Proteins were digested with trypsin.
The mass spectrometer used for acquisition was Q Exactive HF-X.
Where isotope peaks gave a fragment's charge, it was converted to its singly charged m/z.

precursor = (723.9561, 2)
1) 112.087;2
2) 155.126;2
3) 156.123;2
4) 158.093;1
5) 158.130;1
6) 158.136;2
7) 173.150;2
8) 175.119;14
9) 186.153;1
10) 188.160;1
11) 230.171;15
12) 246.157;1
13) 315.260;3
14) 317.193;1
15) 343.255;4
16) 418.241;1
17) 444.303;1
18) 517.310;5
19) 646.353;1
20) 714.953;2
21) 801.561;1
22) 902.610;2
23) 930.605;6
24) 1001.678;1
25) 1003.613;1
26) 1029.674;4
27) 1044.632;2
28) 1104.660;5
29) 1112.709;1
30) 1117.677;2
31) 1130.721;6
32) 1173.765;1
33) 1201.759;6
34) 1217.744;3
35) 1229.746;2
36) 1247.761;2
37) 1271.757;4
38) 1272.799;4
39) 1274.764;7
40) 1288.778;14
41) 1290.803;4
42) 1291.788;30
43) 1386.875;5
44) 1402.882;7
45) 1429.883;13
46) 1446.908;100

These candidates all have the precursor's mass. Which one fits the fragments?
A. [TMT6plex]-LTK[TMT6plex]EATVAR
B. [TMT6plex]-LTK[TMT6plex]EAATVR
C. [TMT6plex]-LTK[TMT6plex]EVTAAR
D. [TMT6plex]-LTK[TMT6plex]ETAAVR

C, [TMT6plex]-LTK[TMT6plex]EVTAAR. Match counts for b and y ions: 12 for A, 10 for B, 16 for C and 10 for D.

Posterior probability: 0.99
Ions assigned:
immonium R-NH3	112.087
y1-NH3	158.093
y1	175.119
cleaved tag	230.171
y2	246.157
a1	315.260
y3	317.193
b1	343.255
y4	418.241
b2	444.303
y5	517.310
y6	646.353
p-H2O++	714.953
b3	801.561
a4	902.610
b4	930.605
a5	1001.678
y7	1003.613
b5	1029.674
y8	1104.660
b6-H2O	1112.709
b6	1130.721
a7	1173.765
b7	1201.759
b8	1272.799
p	1446.908